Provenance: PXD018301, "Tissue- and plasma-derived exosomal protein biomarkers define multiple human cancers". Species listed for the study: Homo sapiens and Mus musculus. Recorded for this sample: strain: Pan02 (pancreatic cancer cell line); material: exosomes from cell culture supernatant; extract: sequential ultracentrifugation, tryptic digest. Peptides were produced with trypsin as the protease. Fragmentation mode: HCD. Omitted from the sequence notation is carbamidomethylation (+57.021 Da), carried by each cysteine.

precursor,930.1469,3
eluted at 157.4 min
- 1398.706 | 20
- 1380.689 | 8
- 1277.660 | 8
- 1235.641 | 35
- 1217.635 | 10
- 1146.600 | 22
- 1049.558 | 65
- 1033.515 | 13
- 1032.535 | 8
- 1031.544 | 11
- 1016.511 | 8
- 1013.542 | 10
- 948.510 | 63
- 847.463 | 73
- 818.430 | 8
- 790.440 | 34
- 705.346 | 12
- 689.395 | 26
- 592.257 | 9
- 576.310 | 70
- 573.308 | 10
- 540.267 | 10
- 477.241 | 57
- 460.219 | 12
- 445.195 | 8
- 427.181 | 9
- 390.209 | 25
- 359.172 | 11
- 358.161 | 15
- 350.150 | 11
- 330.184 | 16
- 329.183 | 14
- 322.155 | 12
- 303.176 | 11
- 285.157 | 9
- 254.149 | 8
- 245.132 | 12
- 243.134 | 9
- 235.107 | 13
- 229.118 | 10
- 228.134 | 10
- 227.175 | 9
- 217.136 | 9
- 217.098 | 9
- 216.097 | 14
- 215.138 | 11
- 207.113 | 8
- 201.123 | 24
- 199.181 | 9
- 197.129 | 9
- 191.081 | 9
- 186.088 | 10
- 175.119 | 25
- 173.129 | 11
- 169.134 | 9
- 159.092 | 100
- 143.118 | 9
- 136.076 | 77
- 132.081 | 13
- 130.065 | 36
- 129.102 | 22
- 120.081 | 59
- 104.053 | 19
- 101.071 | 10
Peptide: FSLEDLLTNIMIYWTTGTIVSSQR
Confidence in the match: high, 99%
Runners-up: none
Molecular formula: C126H198N30O39S
Calculated monoisotopic mass: 2787.4153 Da
Mass error: +1.3 ppm
Matched intensity: 82%
Cleavages seen: 17 of 23
Taxon: Mus musculus
Stretches of unproven order: F1-S2, L3-D5, T8-N9, M11-I12, V20-S21
Annotation: 101.071 Imm-Q, 104.053 Imm-M, 120.081 Imm-F, 136.076 Imm-Y, 159.092 Imm-W, 173.129 int. SL-CO, 175.119 y1, 197.129 int. LT-H2O, 199.181 int. LL-CO, 201.123 int. SL, 207.113 a2, 215.138 int. LT, 216.097 int. TN, 217.098 b2-H2O, 217.136 int. IM-CO, 227.175 int. LL, 228.134 int. NI, 229.118 int. DL, 235.107 b2, 243.134 int. LE, 245.132 int. IM, 303.176 y2, 322.155 int. YW-CO, 329.183 int. LTN, 330.184 b3-H2O, 350.150 int. YW, 358.161 int. LED, 359.172 int. NIM, 390.209 y3, 445.195 int. SLED, 460.219 y4-NH3, 576.310 y5, 592.257 b5, 689.395 y6, 705.346 b6, 790.440 y7, 818.430 b7, 847.463 y8, 948.510 y9, 1031.544 y10-H2O, 1032.535 y10-NH3, 1033.515 b9, 1049.558 y10, 1146.600 b10, 1217.635 y11-H2O, 1235.641 y11, 1380.689 y12-H2O, 1398.706 y12